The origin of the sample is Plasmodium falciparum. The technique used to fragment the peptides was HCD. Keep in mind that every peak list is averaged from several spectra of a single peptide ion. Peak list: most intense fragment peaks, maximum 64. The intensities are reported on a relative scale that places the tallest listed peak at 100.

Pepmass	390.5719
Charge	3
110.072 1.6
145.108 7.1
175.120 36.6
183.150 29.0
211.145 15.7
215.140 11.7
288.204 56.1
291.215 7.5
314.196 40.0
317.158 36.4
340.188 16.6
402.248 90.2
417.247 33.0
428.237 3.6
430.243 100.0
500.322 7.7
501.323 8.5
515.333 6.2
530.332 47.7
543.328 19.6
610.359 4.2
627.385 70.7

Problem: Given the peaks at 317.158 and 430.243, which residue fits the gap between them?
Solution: The distance between the peaks is 113.085, which fits the residue mass of leucine or isoleucine (L/I), 113.084.

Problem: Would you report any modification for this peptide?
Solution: Yes, an iTRAQ 4-plex tag on the N-terminus.

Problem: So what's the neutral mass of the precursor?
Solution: 1168.694 Da; that is (m/z − 1.00728) times 3.

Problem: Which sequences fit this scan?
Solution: {"[iTRAQ4plex]-DGLIPLEIR": 0.99}

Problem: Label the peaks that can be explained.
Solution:
m/z 430.24: b3
m/z 402.25: a3
m/z 627.39: y5
m/z 288.20: y2
m/z 530.33: y4
m/z 314.20: y5 2+
m/z 175.12: y1
m/z 317.16: b2
m/z 417.25: y3
m/z 183.15: int(IP-CO)
m/z 543.33: b4
m/z 340.19: int(PLE)
m/z 211.15: int(IP)
m/z 145.11: cleaved tag
m/z 515.33: a4
m/z 610.36: y5-NH3